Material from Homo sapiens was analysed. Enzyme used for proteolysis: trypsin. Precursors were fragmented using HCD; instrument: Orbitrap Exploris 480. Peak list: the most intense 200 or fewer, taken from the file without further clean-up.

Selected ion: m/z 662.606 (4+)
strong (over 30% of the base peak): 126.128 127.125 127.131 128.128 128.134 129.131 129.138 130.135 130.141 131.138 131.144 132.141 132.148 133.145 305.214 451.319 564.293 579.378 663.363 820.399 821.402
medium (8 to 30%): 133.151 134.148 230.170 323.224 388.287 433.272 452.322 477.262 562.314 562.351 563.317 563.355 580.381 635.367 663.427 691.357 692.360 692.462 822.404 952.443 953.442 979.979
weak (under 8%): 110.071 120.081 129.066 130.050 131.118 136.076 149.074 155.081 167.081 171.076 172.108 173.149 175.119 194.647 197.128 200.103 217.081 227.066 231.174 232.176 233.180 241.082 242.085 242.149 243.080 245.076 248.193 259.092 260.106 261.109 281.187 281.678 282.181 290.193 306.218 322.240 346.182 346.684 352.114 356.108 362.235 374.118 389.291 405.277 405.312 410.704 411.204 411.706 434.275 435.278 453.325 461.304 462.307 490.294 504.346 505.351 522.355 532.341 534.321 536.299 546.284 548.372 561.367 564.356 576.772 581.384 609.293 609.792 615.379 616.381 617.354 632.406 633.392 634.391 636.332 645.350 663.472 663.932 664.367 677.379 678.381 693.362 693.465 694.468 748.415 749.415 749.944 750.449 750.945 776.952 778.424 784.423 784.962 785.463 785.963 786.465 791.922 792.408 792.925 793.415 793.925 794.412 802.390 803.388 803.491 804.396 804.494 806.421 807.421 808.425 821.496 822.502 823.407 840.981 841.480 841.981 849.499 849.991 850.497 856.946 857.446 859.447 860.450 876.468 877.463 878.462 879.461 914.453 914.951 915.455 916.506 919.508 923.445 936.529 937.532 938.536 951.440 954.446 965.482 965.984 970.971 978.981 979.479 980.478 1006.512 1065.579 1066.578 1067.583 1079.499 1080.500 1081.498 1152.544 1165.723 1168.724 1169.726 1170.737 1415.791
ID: [TMTpro]-QEEEMQAK[TMTpro]EDELQK[TMTpro] (0.99)
Modified residues: a TMTpro tag on the N-terminus, a TMTpro tag on K8 and a TMTpro tag on K14 | Elemental formula: C94[13C]21H190N22[15N]6O39S | Theoretical neutral mass: 2646.3992 Da | Explained intensity: 71% | Taxon: Homo sapiens | Order not shown by the fragments: A7-K8, D10-E11
Assigned peaks: reporter (127.131) | reporter (131.138) | reporter (129.138) | b4 (820.399) | reporter (128.134) | reporter (132.141) | reporter (132.148) | y1 (451.319) | b4 iso1 (821.402) | reporter (130.135) | reporter (126.128) | reporter (133.145) | reporter (131.144) | reporter (130.141) | reporter (129.131) | reporter (128.128) | reporter (127.125) | y2 (579.378) | tag ion (305.214) | reporter (134.148) | reporter (133.151) | b3 (691.357) | b4 iso2 (822.404) | b1 (433.272) | b2 (562.314) | y1 iso1 (452.322) | y2 iso1 (580.381) | b3 iso1 (692.360) | y2-NH3 (562.351) | b2 iso1 (563.317) | y3 (692.462) | y2-NH3 iso1 (563.355) | b5 (951.440) | int. AK[TMTpro]ED (748.415) | a4 (792.408) | a4 iso1 (793.415) | b3 iso2 (693.362) | y3 iso1 (693.465) | b4 iso3 (823.407) | int. K[TMTpro]ED (677.379) | b1 iso1 (434.275) | tag ion iso1 (306.218) | y2-NH3 2+ (281.678) | int. AK[TMTpro]ED iso1 (749.415) | int. K[TMTpro]ED iso1 (678.381) | b4-H2O (802.390) | int. K[TMTpro]EDE (806.421) | y2 iso2 (581.384) | y5 iso1 (937.532) | y1 iso2 (453.325) | int. AK[TMTpro]E-H2O (615.379) | int. QAK[TMTpro] (632.406) | y2-NH3 2+ iso1 (282.181) | y5 (936.529) | int. K[TMTpro]EDE iso1 (807.421) | int. AK[TMTpro]E (633.392) | y8 2+ (784.962) | y2-H2O (561.367) | y2-NH3 iso2 (564.356) | b6 iso2 (1081.498) | y3 iso2 (694.468) | b4-H2O iso1 (803.388) | int. AK[TMTpro]E iso1 (634.391) | a1 (405.277) | y5 iso2 (938.536) | y4-H2O (803.491) | y2 2+ (290.193) | a2 (534.321) | y6 (1065.579) | y4-H2O iso1 (804.494) | b6 iso1 (1080.500) | b6 (1079.499) | b8 2+ (791.922) | b4-H2O iso2 (804.396) | int. AK[TMTpro]E-H2O iso1 (616.381) | a5 (923.445) | int. EDE (374.118) | y5-NH3 (919.508) | b1 iso2 (435.278) | int. EDE-H2O (356.108) | int. K[TMTpro]EDE iso2 (808.425) | a4 iso2 (794.412)